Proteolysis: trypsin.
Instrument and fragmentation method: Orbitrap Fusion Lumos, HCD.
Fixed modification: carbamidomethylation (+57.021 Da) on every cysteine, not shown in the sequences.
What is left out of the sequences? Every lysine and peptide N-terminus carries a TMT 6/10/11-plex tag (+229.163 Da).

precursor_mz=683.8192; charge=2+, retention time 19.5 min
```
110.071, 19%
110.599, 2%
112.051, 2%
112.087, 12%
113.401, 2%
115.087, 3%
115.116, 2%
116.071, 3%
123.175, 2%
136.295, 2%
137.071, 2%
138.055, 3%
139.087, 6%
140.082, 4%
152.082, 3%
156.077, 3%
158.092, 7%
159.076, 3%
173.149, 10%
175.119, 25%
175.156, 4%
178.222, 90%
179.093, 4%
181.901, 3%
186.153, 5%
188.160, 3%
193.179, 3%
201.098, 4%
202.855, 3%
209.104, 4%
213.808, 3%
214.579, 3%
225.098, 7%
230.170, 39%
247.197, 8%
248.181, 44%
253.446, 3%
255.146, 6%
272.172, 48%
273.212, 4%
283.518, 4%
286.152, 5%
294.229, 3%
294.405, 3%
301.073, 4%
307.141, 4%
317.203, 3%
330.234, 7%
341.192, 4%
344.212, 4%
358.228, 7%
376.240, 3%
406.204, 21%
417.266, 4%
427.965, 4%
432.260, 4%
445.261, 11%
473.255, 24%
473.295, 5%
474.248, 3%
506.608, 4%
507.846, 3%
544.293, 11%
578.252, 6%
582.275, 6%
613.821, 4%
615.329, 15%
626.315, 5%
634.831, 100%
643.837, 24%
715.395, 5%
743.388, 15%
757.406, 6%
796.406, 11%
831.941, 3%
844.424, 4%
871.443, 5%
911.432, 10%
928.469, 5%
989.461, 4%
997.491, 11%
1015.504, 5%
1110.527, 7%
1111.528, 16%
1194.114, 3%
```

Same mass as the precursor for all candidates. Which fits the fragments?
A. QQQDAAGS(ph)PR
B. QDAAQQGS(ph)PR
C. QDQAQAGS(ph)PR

B
Matched b and y ions per candidate: 5 for A, 9 for B and 6 for C.

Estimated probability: 0.99
Labelled peaks: 175.119: y1; 272.172: y2; 358.228: b1; 473.255: b2; 544.293: b3; 615.329: b4; 743.388: b5; 871.443: b6; 928.469: b7; 158.092: y1-NH3; 255.146: y2-NH3; 341.192: y3-H3PO4; 796.406: y8-H3PO4; 997.491: b8-H3PO4; 330.234: a1; 445.261: a2; 715.395: a5; 634.831: precursor-H3PO4^2; 112.087: imm(R-NH3); 230.170: intact tag